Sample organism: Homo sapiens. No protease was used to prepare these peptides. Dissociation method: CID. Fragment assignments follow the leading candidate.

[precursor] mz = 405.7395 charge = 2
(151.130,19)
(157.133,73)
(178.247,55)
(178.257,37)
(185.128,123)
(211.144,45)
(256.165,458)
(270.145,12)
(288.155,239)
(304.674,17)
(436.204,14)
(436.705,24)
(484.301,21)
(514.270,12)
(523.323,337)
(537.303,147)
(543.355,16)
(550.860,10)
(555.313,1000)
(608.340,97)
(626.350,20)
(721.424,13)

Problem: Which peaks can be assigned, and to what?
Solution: y6 = 555.313, b3 = 256.165, b6 = 523.323, y3 = 288.155, y6-H2O = 537.303, b2 = 185.128, y7-H2O = 608.340, a2 = 157.133, int. LP = 211.144, y7 = 626.350, b8 = 721.424, y3-H2O = 270.145

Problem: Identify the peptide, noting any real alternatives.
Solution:
  ALAPGLPTA (firm)

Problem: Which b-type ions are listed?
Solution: b2, b3, b6 and b8.

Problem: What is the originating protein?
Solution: Neudesin (NENF, Q9UMX5), residues 21 to 29.

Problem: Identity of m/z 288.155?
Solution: Peak m/z 288.155 -> y3: the last 3 residues (PTA), charge 1+.